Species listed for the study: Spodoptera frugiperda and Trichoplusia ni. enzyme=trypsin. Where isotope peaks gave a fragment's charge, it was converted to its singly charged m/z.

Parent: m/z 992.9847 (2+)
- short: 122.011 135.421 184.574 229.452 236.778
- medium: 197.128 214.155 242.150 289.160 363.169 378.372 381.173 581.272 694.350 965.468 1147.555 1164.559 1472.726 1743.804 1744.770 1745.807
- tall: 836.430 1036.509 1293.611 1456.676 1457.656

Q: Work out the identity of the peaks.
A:
y10: 1036.509
y13: 1456.676
y12: 1293.611
y8: 836.430
y11: 1164.559
y9: 965.468
y5: 581.272
y16: 1743.804
y3: 289.160
y6: 694.350
b2: 242.150
y11-NH3: 1147.555
a2: 214.155

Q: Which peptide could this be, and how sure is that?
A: QLSSIYEQAEAAIYEGGR
Match confidence: firm

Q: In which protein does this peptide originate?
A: STAGA complex 65 subunit gamma-like (LOC113503060, A0A7E5WIR3, Trichoplusia ni), residues 69 to 86.